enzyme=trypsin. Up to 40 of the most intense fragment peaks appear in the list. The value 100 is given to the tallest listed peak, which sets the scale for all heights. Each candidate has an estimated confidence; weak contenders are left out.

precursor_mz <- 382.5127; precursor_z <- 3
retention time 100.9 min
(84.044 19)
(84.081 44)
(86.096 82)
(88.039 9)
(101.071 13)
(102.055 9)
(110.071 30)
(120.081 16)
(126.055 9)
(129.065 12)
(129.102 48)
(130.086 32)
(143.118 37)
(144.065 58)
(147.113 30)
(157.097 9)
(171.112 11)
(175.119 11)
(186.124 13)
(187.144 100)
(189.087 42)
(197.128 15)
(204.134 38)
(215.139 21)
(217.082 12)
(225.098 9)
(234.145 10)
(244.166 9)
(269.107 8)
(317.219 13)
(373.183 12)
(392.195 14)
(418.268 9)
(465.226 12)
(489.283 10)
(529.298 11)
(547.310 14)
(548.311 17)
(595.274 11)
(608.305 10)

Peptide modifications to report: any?
No modifications to list.

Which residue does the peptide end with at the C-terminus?
Lysine (K)

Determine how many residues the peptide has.
10 residues in total.

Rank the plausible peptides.
1) DTPSHSWTSK	0.99

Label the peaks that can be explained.
84.08 -> K-17 immonium | 88.04 -> a1 | 110.07 -> H immonium | 129.10 -> y1-18 | 130.09 -> y1-17 | 147.11 -> y1 | 189.09 -> a2 | 217.08 -> b2 | 234.15 -> y2 | 373.18 -> y6^2 | 465.23 -> y8^2 | 608.31 -> y5